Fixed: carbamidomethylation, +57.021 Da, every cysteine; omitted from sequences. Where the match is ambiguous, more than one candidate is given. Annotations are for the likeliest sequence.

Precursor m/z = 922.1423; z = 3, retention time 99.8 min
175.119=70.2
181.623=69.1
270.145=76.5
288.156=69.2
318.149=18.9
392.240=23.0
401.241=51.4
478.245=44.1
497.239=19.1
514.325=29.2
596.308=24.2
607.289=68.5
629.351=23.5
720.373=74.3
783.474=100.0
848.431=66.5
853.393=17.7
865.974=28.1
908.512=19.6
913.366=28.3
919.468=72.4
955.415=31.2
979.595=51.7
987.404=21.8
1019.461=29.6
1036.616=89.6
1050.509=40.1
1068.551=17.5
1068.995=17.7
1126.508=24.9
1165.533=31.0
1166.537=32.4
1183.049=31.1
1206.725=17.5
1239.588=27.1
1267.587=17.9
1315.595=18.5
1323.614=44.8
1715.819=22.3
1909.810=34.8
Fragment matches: 783.474 -> y8+; 392.240 -> y8++; 979.595 -> y10+ +PV; 1036.616 -> y11+ +G; 1206.725 -> y13+ +GI; 596.308 -> b5+
Leading candidate: VVSYFVSGCDPSIM[Oxidation]GIGPVPAINGALK (60%)

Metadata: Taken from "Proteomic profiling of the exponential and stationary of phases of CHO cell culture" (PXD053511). The sample was sourced from Cricetulus griseus. Conditions of this sample: strain: CHO-K1GS (non-antibody producing); material: cell pellet; medium: CD FortiCHO with 4 mM L-glutamine; treatment: cycloheximide before harvest; dose: 100 µg/ml for 5 min; time: 96 h (exponential phase). Proteolysis was carried out with trypsin. Instrument = Orbitrap Eclipse; fragmentation = HCD.